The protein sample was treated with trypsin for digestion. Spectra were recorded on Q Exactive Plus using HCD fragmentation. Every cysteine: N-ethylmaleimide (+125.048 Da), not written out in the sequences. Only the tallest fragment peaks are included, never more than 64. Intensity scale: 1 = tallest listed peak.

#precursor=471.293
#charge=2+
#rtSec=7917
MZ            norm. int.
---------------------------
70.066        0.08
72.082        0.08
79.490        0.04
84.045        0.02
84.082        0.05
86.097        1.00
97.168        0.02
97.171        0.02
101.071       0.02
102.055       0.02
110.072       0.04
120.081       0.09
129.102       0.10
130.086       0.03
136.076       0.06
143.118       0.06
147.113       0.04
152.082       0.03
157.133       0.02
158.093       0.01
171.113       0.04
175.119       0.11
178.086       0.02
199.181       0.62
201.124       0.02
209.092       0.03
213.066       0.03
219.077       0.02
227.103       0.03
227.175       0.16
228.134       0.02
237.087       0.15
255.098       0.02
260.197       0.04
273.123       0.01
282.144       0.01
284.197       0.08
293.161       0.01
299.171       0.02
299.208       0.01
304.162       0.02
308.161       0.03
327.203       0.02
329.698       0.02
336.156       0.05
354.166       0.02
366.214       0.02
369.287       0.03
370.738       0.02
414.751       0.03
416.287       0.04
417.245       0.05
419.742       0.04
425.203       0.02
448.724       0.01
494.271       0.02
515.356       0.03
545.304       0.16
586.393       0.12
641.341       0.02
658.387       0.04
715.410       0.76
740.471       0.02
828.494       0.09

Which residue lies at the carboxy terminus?
R, arginine.

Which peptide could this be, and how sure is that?
LLGIQLER 98%

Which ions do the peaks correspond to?
175.119 is y1 | 304.162 is y2 | 417.245 is y3 | 545.304 is y4 | 658.387 is y5 | 329.698 is y5++ | 715.410 is y6 | 828.494 is y7 | 414.751 is y7++ | 227.175 is b2 | 284.197 is b3 | 158.093 is y1-NH3 | 199.181 is a2 | 143.118 is internal LG-CO | 171.113 is internal LG | 299.171 is internal GIQ | 84.045 is immonium E-H2O | 86.097 is immonium L/I | 101.071 is immonium Q | 102.055 is immonium E